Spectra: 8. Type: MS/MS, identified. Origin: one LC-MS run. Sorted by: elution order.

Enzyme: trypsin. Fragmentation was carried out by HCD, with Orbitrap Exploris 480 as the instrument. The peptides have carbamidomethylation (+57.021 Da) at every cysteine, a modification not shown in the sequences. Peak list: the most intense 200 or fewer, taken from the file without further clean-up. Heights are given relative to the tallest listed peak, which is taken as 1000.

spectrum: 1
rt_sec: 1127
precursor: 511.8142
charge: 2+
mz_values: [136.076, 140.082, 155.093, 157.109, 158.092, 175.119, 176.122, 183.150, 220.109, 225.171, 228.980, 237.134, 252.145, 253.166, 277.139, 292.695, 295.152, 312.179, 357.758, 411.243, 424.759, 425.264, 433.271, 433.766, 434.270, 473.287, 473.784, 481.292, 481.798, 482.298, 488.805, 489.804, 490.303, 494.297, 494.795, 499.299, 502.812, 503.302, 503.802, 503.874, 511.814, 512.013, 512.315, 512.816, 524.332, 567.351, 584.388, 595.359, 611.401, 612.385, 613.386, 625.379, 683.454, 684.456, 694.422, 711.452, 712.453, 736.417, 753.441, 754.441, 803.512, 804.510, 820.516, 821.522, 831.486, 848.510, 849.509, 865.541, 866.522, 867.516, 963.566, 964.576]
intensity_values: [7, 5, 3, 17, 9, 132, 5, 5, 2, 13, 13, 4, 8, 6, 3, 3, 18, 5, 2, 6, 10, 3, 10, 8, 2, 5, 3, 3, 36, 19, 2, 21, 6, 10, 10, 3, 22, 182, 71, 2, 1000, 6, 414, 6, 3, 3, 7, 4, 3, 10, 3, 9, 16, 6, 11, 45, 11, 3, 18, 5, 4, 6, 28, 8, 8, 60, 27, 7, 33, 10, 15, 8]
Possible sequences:
#1 RLQTIVHR [0.99]
Measured neutral mass: 1021.614 Da; Residues whose order the peaks leave open: none
Explained peaks:
m/z 175.119: y1+
m/z 312.179: y2+
m/z 411.243: y3+
m/z 524.332: y4+
m/z 625.379: y5+
m/z 753.441: y6+
m/z 866.522: y7+
m/z 433.766: y7++
m/z 499.299: b4+
m/z 612.385: b5+
m/z 711.452: b6+
m/z 848.510: b7+
m/z 424.759: b7++
m/z 157.109: y1-H2O+
m/z 158.092: y1-NH3+
m/z 295.152: y2-NH3+
m/z 736.417: y6-NH3+
m/z 253.166: b2-NH3+
m/z 481.292: b4-H2O+
m/z 595.359: b5-NH3+
m/z 694.422: b6-NH3+
m/z 831.486: b7-NH3+
m/z 584.388: a5+
m/z 683.454: a6+
m/z 820.516: a7+
m/z 502.812: parent-H2O++
m/z 503.302: parent-NH3++
m/z 511.814: parent++
m/z 237.134: int. VH
m/z 176.122: y1+ iso1
m/z 425.264: b7++ iso1
m/z 434.270: y7++ iso1
m/z 503.802: parent-NH3++ iso1
m/z 512.315: parent++ iso1
m/z 512.816: parent++ iso2
m/z 613.386: b5+ iso1
m/z 684.456: a6+ iso1
m/z 712.453: b6+ iso1
m/z 754.441: y6+ iso1
m/z 821.522: a7+ iso1
m/z 849.509: b7+ iso1

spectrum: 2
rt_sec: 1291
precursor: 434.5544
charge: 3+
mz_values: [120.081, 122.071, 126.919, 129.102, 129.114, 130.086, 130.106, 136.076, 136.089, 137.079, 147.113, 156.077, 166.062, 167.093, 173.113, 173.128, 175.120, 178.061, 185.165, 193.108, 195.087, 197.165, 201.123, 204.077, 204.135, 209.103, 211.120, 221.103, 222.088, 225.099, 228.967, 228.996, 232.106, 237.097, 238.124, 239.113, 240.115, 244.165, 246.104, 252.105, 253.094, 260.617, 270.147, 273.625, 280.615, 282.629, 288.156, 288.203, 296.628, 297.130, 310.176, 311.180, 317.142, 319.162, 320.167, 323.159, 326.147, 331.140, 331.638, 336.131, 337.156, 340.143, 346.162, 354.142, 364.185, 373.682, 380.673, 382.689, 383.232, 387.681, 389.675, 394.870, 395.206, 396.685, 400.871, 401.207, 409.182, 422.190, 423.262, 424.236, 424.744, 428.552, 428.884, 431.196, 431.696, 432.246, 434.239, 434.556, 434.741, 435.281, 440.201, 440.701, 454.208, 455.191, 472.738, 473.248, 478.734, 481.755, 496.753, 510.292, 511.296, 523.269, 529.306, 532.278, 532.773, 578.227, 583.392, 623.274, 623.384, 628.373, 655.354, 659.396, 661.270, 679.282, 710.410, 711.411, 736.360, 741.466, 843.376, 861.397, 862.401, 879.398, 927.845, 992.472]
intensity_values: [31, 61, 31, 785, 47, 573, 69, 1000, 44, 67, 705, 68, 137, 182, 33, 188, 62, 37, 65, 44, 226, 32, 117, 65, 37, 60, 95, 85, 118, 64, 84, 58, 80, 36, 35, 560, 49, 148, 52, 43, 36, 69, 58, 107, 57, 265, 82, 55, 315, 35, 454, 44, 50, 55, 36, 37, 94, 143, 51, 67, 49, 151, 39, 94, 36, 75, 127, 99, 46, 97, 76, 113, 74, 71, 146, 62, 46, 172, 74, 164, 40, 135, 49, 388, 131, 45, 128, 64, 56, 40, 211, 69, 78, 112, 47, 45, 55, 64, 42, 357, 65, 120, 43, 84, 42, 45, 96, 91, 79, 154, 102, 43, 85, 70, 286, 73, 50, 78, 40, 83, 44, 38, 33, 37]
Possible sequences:
#1 THTDHSISLYK [0.99]
Measured neutral mass: 1300.641 Da; Residues whose order the peaks leave open: none
Explained peaks:
m/z 147.113: y1+
m/z 310.176: y2+
m/z 423.262: y3+
m/z 510.292: y4+
m/z 623.384: y5+
m/z 710.410: y6+
m/z 424.236: y7++
m/z 481.755: y8++
m/z 532.278: y9++
m/z 400.871: y10+++
m/z 239.113: b2+
m/z 455.191: b4+
m/z 296.628: b5++
m/z 679.282: b6+
m/z 340.143: b6++
m/z 396.685: b7++
m/z 879.398: b8+
m/z 440.201: b8++
m/z 992.472: b9+
m/z 496.753: b9++
m/z 129.102: y1-H2O+
m/z 130.086: y1-NH3+
m/z 472.738: y8-H2O++
m/z 523.269: y9-H2O++
m/z 221.103: b2-H2O+
m/z 661.270: b6-H2O+
m/z 331.140: b6-H2O++
m/z 387.681: b7-H2O++
m/z 861.397: b8-H2O+
m/z 431.196: b8-H2O++
m/z 211.120: a2+
m/z 428.552: parent-H2O+++
m/z 434.556: parent+++
m/z 173.128: int. SI-CO
m/z 201.123: int. SI
m/z 225.099: int. HS
m/z 253.094: int. DH
m/z 270.147: int. SIS-H2O
m/z 288.156: int. SIS
m/z 336.131: int. HTD-H2O
m/z 354.142: int. HTD
m/z 364.185: int. SLY
m/z 136.076: Y immonium
m/z 130.106: y1-H2O+ iso1
m/z 137.079: Y immonium iso1
m/z 240.115: b2+ iso1
m/z 297.130: b5++ iso1
m/z 311.180: y2+ iso1
m/z 401.207: y10+++ iso1
m/z 428.884: parent-H2O+++ iso1
m/z 431.696: b8-H2O++ iso1
m/z 440.701: b8++ iso1
m/z 511.296: y4+ iso1
m/z 711.411: y6+ iso1
m/z 862.401: b8-H2O+ iso1

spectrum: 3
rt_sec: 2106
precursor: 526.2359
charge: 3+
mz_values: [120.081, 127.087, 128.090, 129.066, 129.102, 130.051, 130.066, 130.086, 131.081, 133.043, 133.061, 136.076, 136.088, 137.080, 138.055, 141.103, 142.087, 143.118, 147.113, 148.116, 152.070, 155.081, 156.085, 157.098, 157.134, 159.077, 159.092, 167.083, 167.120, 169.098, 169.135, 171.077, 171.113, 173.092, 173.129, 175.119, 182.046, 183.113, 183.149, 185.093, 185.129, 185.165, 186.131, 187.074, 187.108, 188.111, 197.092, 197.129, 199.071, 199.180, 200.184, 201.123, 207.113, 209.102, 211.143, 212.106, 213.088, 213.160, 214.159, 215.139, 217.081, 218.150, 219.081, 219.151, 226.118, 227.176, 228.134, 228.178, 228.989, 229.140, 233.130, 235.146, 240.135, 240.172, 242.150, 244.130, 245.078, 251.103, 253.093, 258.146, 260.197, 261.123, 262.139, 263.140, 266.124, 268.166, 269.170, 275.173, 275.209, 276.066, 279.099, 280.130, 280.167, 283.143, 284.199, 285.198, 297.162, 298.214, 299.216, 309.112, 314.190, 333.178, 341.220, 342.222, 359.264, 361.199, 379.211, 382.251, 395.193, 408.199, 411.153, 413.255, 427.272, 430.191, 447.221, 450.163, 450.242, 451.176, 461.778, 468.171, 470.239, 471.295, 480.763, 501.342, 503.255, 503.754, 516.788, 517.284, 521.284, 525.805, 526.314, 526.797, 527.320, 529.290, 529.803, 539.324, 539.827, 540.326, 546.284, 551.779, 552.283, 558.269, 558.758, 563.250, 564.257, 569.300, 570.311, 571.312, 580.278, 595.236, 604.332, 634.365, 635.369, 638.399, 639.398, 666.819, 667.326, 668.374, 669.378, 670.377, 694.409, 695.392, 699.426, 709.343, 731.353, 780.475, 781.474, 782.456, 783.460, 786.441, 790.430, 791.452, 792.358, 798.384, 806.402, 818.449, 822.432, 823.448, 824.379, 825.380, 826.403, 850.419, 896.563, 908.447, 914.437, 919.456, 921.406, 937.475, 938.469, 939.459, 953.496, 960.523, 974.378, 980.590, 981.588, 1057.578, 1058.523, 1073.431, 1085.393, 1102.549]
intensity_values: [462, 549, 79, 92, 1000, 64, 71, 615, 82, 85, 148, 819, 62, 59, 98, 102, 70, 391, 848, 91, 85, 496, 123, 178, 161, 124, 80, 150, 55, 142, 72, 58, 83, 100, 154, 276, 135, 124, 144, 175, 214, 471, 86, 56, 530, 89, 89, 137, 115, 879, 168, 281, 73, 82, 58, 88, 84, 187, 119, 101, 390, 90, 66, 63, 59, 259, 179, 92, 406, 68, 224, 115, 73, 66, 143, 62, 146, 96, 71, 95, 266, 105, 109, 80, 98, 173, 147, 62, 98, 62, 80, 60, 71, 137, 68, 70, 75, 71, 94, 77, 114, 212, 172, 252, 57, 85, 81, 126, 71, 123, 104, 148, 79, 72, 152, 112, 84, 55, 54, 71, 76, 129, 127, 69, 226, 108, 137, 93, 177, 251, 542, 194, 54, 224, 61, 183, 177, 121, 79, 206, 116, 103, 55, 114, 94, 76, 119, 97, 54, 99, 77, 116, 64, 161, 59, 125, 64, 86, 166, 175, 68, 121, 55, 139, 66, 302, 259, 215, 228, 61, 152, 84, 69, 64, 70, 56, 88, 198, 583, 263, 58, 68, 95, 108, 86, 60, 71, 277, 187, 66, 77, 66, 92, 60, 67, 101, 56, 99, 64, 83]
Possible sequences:
#1 DEDCPHDSYVVIK [0.99]
Measured neutral mass: 1575.686 Da; Residues whose order the peaks leave open: D1-E2, D3-C4, H6-V10
Explained peaks:
m/z 147.113: y1+
m/z 260.197: y2+
m/z 359.264: y3+
m/z 960.523: y8+
m/z 480.763: y8++
m/z 1057.578: y9+
m/z 529.290: y9++
m/z 666.819: y11++
m/z 245.078: b2+
m/z 129.102: y1-H2O+
m/z 130.086: y1-NH3+
m/z 217.081: a2+
m/z 133.043: C(cam) immonium
m/z 136.076: Y immonium
m/z 137.080: Y immonium iso1
m/z 148.116: y1+ iso1
m/z 667.326: y11++ iso1

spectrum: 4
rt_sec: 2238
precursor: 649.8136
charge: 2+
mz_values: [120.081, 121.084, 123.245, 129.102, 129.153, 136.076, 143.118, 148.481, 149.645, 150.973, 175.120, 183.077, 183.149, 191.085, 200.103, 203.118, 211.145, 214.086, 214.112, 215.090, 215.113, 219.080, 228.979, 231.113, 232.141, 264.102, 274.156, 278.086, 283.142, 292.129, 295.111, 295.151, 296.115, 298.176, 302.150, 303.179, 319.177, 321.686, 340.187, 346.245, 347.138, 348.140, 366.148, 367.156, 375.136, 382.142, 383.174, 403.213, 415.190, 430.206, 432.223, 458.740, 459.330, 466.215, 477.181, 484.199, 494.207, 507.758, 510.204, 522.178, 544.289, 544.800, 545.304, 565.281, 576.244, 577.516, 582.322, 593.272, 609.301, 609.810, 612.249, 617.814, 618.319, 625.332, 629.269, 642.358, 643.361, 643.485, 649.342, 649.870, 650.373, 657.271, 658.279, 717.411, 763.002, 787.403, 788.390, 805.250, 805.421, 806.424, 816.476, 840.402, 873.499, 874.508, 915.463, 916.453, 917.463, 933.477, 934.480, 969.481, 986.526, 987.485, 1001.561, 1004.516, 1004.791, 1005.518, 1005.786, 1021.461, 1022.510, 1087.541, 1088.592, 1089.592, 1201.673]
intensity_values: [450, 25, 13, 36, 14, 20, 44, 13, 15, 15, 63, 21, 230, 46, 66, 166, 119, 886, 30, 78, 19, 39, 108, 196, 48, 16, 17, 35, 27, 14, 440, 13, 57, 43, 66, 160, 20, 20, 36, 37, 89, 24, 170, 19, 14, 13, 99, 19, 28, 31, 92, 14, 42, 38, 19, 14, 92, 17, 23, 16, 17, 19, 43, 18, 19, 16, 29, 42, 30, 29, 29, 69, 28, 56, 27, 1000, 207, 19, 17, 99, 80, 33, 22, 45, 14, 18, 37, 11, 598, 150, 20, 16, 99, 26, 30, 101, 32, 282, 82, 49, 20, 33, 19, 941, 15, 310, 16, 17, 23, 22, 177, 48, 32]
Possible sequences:
#1 FM[Oxidation]AQYPIEAGR [0.99]
Measured neutral mass: 1297.613 Da; Residues whose order the peaks leave open: F1-M2
Explained peaks:
m/z 175.120: y1+
m/z 232.141: y2+
m/z 303.179: y3+
m/z 432.223: y4+
m/z 545.304: y5+
m/z 642.358: y6+
m/z 321.686: y6++
m/z 805.421: y7+
m/z 403.213: y7++
m/z 933.477: y8+
m/z 1004.516: y9+
m/z 295.111: b2+
m/z 366.148: b3+
m/z 494.207: b4+
m/z 657.271: b5+
m/z 415.190: y4-NH3+
m/z 625.332: y6-NH3+
m/z 787.403: y7-H2O+
m/z 788.390: y7-NH3+
m/z 915.463: y8-H2O+
m/z 916.453: y8-NH3+
m/z 987.485: y9-NH3+
m/z 231.113: b2-CH4SO+
m/z 302.150: b3-CH4SO+
m/z 430.206: b4-CH4SO+
m/z 477.181: b4-NH3+
m/z 593.272: b5-CH4SO+
m/z 466.215: a4+
m/z 617.814: parent-CH4SO++
m/z 183.149: int. PI-CO
m/z 191.085: int. M[Oxidation]A-CO
m/z 200.103: int. AQ
m/z 211.145: int. PI
m/z 219.080: int. M[Oxidation]A
m/z 292.129: int. QY
m/z 340.187: int. PIE
m/z 347.138: int. M[Oxidation]AQ
m/z 510.204: int. M[Oxidation]AQY
m/z 120.081: F immonium
m/z 136.076: Y immonium
m/z 121.084: F immonium iso1
m/z 296.115: b2+ iso1
m/z 348.140: int. M[Oxidation]AQ iso1
m/z 618.319: parent-CH4SO++ iso1
m/z 643.361: y6+ iso1
m/z 658.279: b5+ iso1
m/z 806.424: y7+ iso1
m/z 917.463: y8-NH3+ iso1
m/z 934.480: y8+ iso1
m/z 1005.518: y9+ iso1

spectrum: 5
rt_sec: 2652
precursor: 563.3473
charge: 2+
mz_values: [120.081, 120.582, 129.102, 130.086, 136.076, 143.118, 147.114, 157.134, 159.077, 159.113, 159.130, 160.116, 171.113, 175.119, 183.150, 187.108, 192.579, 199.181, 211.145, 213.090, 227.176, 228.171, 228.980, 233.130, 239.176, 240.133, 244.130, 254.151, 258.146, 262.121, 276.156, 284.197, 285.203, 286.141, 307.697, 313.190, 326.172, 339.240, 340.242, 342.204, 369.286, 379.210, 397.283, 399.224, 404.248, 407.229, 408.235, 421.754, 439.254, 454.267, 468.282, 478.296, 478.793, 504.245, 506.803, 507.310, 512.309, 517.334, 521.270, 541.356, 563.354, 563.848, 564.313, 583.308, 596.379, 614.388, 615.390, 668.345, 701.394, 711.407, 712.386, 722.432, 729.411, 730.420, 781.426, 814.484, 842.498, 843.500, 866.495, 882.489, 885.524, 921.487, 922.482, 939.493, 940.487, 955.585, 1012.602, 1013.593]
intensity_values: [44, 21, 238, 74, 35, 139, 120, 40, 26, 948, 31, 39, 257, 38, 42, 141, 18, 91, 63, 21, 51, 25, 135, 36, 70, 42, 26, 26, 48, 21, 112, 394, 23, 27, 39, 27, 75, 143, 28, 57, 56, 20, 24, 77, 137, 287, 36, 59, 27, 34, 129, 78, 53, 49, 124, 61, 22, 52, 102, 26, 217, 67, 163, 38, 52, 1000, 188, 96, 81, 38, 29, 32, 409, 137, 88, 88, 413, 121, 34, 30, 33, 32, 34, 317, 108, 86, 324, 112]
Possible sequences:
#1 LGLLDPLKEK [0.99]
Measured neutral mass: 1124.680 Da; Residues whose order the peaks leave open: none
Explained peaks:
m/z 147.114: y1+
m/z 276.156: y2+
m/z 404.248: y3+
m/z 517.334: y4+
m/z 614.388: y5+
m/z 307.697: y5++
m/z 729.411: y6+
m/z 842.498: y7+
m/z 421.754: y7++
m/z 955.585: y8+
m/z 478.296: y8++
m/z 1012.602: y9+
m/z 506.803: y9++
m/z 171.113: b2+
m/z 284.197: b3+
m/z 397.283: b4+
m/z 512.309: b5+
m/z 129.102: y1-H2O+
m/z 130.086: y1-NH3+
m/z 258.146: y2-H2O+
m/z 596.379: y5-H2O+
m/z 711.407: y6-H2O+
m/z 712.386: y6-NH3+
m/z 143.118: a2+
m/z 369.286: a4+
m/z 183.150: int. PL-CO
m/z 199.181: int. LL-CO
m/z 211.145: int. PL
m/z 227.176: int. LL
m/z 326.172: int. LDP
m/z 339.240: int. PLK
m/z 342.204: int. LLD
m/z 399.224: int. GLLD
m/z 439.254: int. LLDP
m/z 454.267: int. DPLK
m/z 468.282: int. PLKE
m/z 285.203: b3+ iso1
m/z 340.242: int. PLK iso1
m/z 478.793: y8++ iso1
m/z 615.390: y5+ iso1
m/z 730.420: y6+ iso1
m/z 843.500: y7+ iso1

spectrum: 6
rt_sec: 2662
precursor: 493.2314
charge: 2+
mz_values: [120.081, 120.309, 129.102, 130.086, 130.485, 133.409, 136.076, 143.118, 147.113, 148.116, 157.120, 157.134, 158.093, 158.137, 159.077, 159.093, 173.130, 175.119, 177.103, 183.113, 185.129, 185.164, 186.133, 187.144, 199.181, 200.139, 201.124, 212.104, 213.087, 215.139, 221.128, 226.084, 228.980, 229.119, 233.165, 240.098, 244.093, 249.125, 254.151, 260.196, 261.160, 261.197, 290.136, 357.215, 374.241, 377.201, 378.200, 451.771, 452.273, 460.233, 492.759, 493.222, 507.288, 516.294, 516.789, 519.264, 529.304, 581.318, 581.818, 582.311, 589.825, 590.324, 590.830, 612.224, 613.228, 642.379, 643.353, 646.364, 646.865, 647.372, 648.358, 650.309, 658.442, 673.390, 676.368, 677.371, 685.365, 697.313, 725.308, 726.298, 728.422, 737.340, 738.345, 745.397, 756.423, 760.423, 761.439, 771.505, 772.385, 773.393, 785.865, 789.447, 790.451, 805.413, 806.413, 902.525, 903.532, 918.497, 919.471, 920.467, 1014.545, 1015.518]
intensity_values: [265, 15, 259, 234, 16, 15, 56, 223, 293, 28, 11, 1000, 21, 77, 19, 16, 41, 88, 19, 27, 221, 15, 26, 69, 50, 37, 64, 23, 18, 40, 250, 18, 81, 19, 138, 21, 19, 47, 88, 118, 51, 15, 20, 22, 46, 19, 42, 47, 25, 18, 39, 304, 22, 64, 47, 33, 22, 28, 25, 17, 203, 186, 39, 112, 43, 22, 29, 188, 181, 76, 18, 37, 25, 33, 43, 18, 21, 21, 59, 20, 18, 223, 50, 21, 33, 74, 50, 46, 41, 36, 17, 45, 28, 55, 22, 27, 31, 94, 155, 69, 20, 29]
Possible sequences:
#1 TFSMTGWR [0.90]
Measured neutral mass: 984.448 Da; Residues whose order the peaks leave open: T1-F2, T5-W7
Explained peaks:
m/z 175.119: y1+
m/z 519.264: y4+
m/z 650.309: y5+
m/z 737.340: y6+
m/z 249.125: b2+
m/z 158.093: y1-NH3+
m/z 221.128: a2+
m/z 120.081: F immonium
m/z 159.093: W immonium
m/z 738.345: y6+ iso1

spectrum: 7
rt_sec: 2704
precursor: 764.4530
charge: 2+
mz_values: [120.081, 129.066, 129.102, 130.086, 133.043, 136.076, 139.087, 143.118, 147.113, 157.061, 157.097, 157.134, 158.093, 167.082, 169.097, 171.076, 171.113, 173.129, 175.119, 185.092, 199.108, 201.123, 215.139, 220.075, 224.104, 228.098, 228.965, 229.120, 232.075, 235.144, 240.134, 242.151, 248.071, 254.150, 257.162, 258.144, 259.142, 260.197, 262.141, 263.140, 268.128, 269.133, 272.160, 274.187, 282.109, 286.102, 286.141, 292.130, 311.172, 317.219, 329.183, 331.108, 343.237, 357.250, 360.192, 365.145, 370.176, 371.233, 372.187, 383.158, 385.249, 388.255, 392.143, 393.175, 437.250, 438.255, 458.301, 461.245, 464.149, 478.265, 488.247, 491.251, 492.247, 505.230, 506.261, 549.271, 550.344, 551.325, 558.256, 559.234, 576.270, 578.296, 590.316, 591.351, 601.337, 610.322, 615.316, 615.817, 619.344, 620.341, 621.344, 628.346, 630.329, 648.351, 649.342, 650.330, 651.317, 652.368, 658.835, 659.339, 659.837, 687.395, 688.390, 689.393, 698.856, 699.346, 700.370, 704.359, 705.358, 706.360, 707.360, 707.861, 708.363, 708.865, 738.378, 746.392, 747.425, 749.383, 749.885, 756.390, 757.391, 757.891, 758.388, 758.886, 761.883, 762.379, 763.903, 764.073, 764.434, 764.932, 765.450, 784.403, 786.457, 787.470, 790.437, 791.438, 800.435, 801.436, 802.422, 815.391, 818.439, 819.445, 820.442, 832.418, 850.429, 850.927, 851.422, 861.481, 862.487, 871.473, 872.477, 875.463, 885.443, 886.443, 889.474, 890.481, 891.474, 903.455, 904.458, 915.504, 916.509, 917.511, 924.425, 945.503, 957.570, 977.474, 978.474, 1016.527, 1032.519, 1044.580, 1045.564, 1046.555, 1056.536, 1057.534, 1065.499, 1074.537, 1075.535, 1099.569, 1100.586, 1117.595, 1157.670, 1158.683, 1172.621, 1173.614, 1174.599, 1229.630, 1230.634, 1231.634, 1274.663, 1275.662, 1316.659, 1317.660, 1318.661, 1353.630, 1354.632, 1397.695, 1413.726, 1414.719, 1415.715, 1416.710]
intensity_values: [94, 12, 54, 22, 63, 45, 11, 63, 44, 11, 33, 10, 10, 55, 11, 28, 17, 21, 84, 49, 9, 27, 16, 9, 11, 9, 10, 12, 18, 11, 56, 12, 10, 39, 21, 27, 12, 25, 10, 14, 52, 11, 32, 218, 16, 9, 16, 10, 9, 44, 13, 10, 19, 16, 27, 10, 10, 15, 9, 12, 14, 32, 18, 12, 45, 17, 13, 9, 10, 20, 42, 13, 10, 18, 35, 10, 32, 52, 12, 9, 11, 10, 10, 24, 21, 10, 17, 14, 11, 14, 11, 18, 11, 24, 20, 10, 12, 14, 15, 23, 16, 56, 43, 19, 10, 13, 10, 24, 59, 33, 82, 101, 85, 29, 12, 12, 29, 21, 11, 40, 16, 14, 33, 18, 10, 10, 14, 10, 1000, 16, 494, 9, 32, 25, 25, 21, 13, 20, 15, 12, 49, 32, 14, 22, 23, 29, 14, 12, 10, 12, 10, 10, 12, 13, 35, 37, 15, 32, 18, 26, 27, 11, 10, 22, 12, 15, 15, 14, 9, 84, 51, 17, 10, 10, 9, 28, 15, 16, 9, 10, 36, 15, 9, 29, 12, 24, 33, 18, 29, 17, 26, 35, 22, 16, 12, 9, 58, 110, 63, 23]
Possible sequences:
#1 VSALLSEELKTPIK [0.90]
Measured neutral mass: 1526.891 Da; Residues whose order the peaks leave open: V1-A3, E7-K10
Explained peaks:
m/z 147.113: y1+
m/z 260.197: y2+
m/z 357.250: y3+
m/z 458.301: y4+
m/z 957.570: y8+
m/z 1044.580: y9+
m/z 1157.670: y10+
m/z 258.144: b3+
m/z 371.233: b4+
m/z 129.102: y1-H2O+
m/z 130.086: y1-NH3+
m/z 169.097: b2-H2O+
m/z 240.134: b3-H2O+
m/z 343.237: a4+

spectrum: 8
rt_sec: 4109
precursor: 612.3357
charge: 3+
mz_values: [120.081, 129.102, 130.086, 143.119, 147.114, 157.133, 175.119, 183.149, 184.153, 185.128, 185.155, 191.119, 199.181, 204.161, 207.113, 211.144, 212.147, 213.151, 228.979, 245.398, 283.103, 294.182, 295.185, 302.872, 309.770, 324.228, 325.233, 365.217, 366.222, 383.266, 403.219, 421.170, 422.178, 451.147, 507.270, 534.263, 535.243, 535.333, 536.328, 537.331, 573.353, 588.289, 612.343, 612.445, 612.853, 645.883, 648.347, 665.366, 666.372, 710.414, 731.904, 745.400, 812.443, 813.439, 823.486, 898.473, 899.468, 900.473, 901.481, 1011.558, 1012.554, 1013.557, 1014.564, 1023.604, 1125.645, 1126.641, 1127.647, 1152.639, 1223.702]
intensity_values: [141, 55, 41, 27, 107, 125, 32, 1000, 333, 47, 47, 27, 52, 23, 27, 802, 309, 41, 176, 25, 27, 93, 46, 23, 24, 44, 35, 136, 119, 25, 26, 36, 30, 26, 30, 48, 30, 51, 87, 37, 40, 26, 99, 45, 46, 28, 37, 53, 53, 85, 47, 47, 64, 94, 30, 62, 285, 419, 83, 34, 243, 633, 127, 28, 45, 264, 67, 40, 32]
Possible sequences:
#1 ALGNQQAESILHWLVR [0.90]
Measured neutral mass: 1833.985 Da; Residues whose order the peaks leave open: A1-L2, G3-Q6, S9-I10, W13-V15
Explained peaks:
m/z 175.119: y1+
m/z 573.353: y4+
m/z 710.414: y5+
m/z 823.486: y6+
m/z 1023.604: y8+
m/z 1152.639: y9+
m/z 1223.702: y10+
m/z 185.128: b2+
m/z 731.904: y12-NH3++
m/z 157.133: a2+